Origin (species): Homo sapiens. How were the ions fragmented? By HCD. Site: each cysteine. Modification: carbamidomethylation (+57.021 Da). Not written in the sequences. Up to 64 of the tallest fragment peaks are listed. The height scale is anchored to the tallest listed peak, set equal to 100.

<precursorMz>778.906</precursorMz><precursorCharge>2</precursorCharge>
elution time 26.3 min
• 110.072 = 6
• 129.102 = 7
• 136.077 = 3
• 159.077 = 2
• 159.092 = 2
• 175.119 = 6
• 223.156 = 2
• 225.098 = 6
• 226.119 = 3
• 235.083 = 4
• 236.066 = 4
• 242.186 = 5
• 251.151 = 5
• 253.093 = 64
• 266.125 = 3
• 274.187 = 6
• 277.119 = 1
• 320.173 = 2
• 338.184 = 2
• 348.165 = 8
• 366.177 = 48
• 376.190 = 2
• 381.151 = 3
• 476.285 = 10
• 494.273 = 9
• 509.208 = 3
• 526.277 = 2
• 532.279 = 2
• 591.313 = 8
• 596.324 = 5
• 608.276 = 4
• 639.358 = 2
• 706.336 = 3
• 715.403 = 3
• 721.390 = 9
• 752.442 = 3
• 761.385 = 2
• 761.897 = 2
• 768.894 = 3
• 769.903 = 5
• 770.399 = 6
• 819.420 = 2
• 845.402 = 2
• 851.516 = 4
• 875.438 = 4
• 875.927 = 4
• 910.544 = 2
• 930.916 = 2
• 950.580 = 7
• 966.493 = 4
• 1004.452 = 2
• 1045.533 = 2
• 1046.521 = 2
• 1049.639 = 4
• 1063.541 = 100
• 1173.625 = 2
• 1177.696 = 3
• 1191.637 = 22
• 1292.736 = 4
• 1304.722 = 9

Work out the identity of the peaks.
y1 +R at 175.119 | y4 +STL at 476.285 | y5 +D at 591.313 | y6 +D at 706.336 | y7 +L at 819.420 | y9 +PF at 1063.541 | y9^2 at 532.279 | y10 +K at 1191.637 | y10^2 at 596.324 | y11 +L at 1304.722 | y12^2 +H at 721.390 | b2 +DH at 253.093 | b3 +L at 366.177 | b4 +K at 494.273 | y9-H2O at 1045.533 | y9-NH3 at 1046.521 | y10-H2O at 1173.625 | b2-H2O at 235.083 | b3-H2O at 348.165 | a2 at 225.098 | a3 at 338.184 | precursor-H2O^2 at 769.903 | precursor-NH3^2 at 770.399 | int. HL-CO at 223.156 | int. LK at 242.186 | int. HL at 251.151 | imm H at 110.072

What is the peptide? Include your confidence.
1. DHLKPFLDDSTLR - 99%

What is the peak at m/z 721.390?
m/z 721.390 is due to y12^2, that is, the last 12 residues (HLKPFLDDSTLR), charge 2+.

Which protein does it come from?
U4/U6 small nuclear ribonucleoprotein Prp3 (PRPF3, O43395), residues 49 to 61.

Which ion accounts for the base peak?
Peak m/z 1063.541 -> y9: the last 9 residues (PFLDDSTLR), charge 1+.

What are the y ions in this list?
y1, y4, y5, y6, y7, y9, y10, y11 and y12.